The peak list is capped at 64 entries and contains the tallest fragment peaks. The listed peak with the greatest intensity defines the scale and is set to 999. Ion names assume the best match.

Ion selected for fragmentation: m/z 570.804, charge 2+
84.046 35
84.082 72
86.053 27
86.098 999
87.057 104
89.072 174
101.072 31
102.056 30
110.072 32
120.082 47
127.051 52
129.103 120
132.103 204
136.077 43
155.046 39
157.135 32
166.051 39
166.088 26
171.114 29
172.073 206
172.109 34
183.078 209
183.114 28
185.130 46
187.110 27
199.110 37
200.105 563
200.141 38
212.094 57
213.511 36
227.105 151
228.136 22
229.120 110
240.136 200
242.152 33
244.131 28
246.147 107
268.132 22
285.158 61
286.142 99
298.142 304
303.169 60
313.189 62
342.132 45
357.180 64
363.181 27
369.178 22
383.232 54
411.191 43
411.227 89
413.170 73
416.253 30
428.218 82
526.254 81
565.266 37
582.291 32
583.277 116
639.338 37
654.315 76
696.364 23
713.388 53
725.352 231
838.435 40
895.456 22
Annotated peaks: [(132.103, "y1 +I"), (246.147, "y2 +N"), (303.169, "y3 +G"), (416.253, "y4 +L"), (713.388, "y7 +PEA"), (200.105, "b2 +AQ"), (313.189, "b3 +L"), (428.218, "b4 +D"), (654.315, "b6 +PE"), (725.352, "b7 +A"), (838.435, "b8 +L"), (895.456, "b9 +G"), (228.136, "y2-H2O"), (229.120, "y2-NH3"), (285.158, "y3-H2O"), (286.142, "y3-NH3"), (696.364, "y7-NH3"), (183.078, "b2-NH3"), (411.191, "b4-NH3"), (172.109, "a2"), (157.135, "AL-CO internal"), (171.114, "LG internal"), (172.073, "GN internal"), (185.130, "AL internal"), (199.110, "PE-CO internal"), (227.105, "PE internal"), (242.152, "QL internal"), (298.142, "PEA internal"), (342.132, "DPE internal"), (357.180, "QLD internal"), (411.227, "PEAL internal"), (413.170, "DPEA internal"), (582.291, "PEALGN internal"), (84.046, "imm. E-H2O"), (86.098, "imm. L/I"), (87.057, "imm. N"), (101.072, "imm. Q"), (102.056, "imm. E")]
ID: AQLDPEALGNI
Assignment confidence: high
Explained intensity: 75% | Bonds covered: 8 of 10 | From protein: Borealin (CDCA8, Q53HL2) | Taxon: Homo sapiens | Measured neutral mass: 1139.593 Da | Order not fixed by the main ion series: A1-Q2, P5-E6

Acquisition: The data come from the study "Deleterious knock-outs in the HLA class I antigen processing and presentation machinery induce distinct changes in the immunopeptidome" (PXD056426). Sample origin: Homo sapiens. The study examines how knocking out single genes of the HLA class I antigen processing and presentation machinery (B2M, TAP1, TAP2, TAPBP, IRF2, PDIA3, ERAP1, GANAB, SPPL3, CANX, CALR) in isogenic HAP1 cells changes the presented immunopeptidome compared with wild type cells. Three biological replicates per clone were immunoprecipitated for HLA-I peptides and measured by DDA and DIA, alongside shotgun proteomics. The sample: strain: HAP1; material: cultured cells; extract: HLA class I immunopeptides (W6/32 immunoprecipitation). The experiment did not involve protease digestion of the sample. Fragmentation was carried out by HCD, with Q Exactive HF as the instrument.